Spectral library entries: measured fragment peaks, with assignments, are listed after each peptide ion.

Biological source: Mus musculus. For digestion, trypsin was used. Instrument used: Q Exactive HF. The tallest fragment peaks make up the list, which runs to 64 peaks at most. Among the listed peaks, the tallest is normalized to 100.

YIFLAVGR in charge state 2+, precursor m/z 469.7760
BEGIN PEAKS
mass_to_charge=110.072; ab=9.9
mass_to_charge=112.087; ab=1.8; ann=imm(R-NH3)
mass_to_charge=116.071; ab=2.2
mass_to_charge=119.050; ab=2.3
mass_to_charge=120.081; ab=40.3; ann=imm(F)
mass_to_charge=129.102; ab=4.8
mass_to_charge=130.087; ab=2.4
mass_to_charge=136.076; ab=85.5; ann=imm(Y)
mass_to_charge=141.102; ab=3.1
mass_to_charge=143.118; ab=13.0
mass_to_charge=147.113; ab=3.8
mass_to_charge=148.061; ab=2.7
mass_to_charge=157.134; ab=2.2; ann=internal-LA-CO
mass_to_charge=158.092; ab=9.1; ann=y1-NH3
mass_to_charge=165.102; ab=3.2
mass_to_charge=169.097; ab=2.0
mass_to_charge=171.150; ab=2.3
mass_to_charge=172.109; ab=2.8
mass_to_charge=175.119; ab=20.3; ann=y1
mass_to_charge=183.149; ab=3.4
mass_to_charge=185.129; ab=3.9; ann=internal-LA
mass_to_charge=185.165; ab=2.2
mass_to_charge=187.144; ab=5.3
mass_to_charge=191.118; ab=4.3
mass_to_charge=199.145; ab=2.1
mass_to_charge=199.181; ab=4.7
mass_to_charge=201.123; ab=12.3
mass_to_charge=204.138; ab=3.2
mass_to_charge=207.114; ab=1.9
mass_to_charge=217.135; ab=3.9
mass_to_charge=223.155; ab=2.3
mass_to_charge=227.176; ab=1.8
mass_to_charge=229.166; ab=1.7
mass_to_charge=232.076; ab=2.0
mass_to_charge=232.141; ab=4.9; ann=y2
mass_to_charge=233.165; ab=14.8; ann=internal-IF-CO
mass_to_charge=235.120; ab=2.4
mass_to_charge=239.114; ab=3.1
mass_to_charge=245.129; ab=2.3
mass_to_charge=249.160; ab=64.6; ann=a2
mass_to_charge=251.152; ab=2.7
mass_to_charge=261.160; ab=16.6; ann=internal-IF
mass_to_charge=277.155; ab=11.2; ann=b2
mass_to_charge=314.181; ab=7.0; ann=y3-NH3
mass_to_charge=331.208; ab=5.7; ann=y3
mass_to_charge=332.197; ab=17.2; ann=internal-FLA
mass_to_charge=338.183; ab=3.0
mass_to_charge=341.218; ab=3.7; ann=internal-LAVG
mass_to_charge=352.199; ab=3.7
mass_to_charge=367.210; ab=2.3
mass_to_charge=371.239; ab=6.3
mass_to_charge=379.146; ab=4.0
mass_to_charge=385.218; ab=3.8; ann=y4-NH3
mass_to_charge=402.246; ab=27.6; ann=y4
mass_to_charge=421.283; ab=2.3
mass_to_charge=429.221; ab=13.1
mass_to_charge=453.350; ab=4.0
mass_to_charge=515.331; ab=27.4; ann=y5
mass_to_charge=543.338; ab=2.8
mass_to_charge=627.379; ab=3.5
mass_to_charge=645.382; ab=2.6
mass_to_charge=646.375; ab=3.1
mass_to_charge=662.399; ab=100.0; ann=y6
mass_to_charge=775.482; ab=6.3; ann=y7
END PEAKS
Posterior probability: 99%

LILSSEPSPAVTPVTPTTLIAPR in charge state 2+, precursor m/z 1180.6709
BEGIN PEAKS
mass_to_charge=120.081; ab=2.2
mass_to_charge=132.044; ab=2.1
mass_to_charge=136.076; ab=2.6
mass_to_charge=151.976; ab=2.0
mass_to_charge=167.082; ab=2.2; ann=internal-PS-H2O
mass_to_charge=169.098; ab=14.2; ann=internal-PA
mass_to_charge=175.120; ab=3.1; ann=y1
mass_to_charge=175.137; ab=2.1
mass_to_charge=185.092; ab=3.6; ann=internal-PS
mass_to_charge=197.129; ab=2.2; ann=internal-PV
mass_to_charge=199.180; ab=17.3; ann=a2
mass_to_charge=201.124; ab=9.6; ann=internal-LS
mass_to_charge=217.079; ab=2.1
mass_to_charge=227.176; ab=27.6; ann=b2
mass_to_charge=252.134; ab=3.1
mass_to_charge=255.144; ab=2.8; ann=y2-NH3
mass_to_charge=262.734; ab=2.1
mass_to_charge=268.095; ab=2.2
mass_to_charge=268.166; ab=10.3; ann=internal-PAV
mass_to_charge=270.144; ab=4.3
mass_to_charge=272.172; ab=9.2; ann=y2
mass_to_charge=286.103; ab=5.1; ann=internal-SSE-H2O
mass_to_charge=298.174; ab=2.4; ann=internal-VTP
mass_to_charge=302.116; ab=5.7
mass_to_charge=304.113; ab=3.0; ann=internal-SSE
mass_to_charge=312.155; ab=4.9
mass_to_charge=330.169; ab=2.0
mass_to_charge=340.257; ab=3.2; ann=b3
mass_to_charge=343.209; ab=5.2; ann=y3
mass_to_charge=351.201; ab=4.1
mass_to_charge=353.183; ab=8.4; ann=internal-PSPA
mass_to_charge=381.179; ab=4.6
mass_to_charge=399.187; ab=9.2
mass_to_charge=417.196; ab=4.3; ann=internal-LSSE
mass_to_charge=425.238; ab=4.8
mass_to_charge=452.252; ab=2.7; ann=internal-PSPAV
mass_to_charge=456.298; ab=3.0; ann=y4
mass_to_charge=494.262; ab=2.8
mass_to_charge=512.274; ab=2.7
mass_to_charge=530.283; ab=2.5
mass_to_charge=597.362; ab=2.5; ann=internal-PTTLIA
mass_to_charge=598.351; ab=2.6
mass_to_charge=785.903; ab=2.7
mass_to_charge=859.471; ab=2.7
mass_to_charge=868.525; ab=26.9; ann=y8
mass_to_charge=969.570; ab=4.9; ann=y9
mass_to_charge=1165.694; ab=100.0; ann=y11
mass_to_charge=1222.700; ab=4.2
mass_to_charge=1223.745; ab=3.7
mass_to_charge=1266.733; ab=37.1; ann=y12
mass_to_charge=1309.835; ab=3.7
mass_to_charge=1365.796; ab=4.3; ann=y13
mass_to_charge=1533.908; ab=11.7; ann=y15
mass_to_charge=1717.963; ab=27.2; ann=y17
mass_to_charge=2296.680; ab=5.0
END PEAKS
Posterior probability: 99%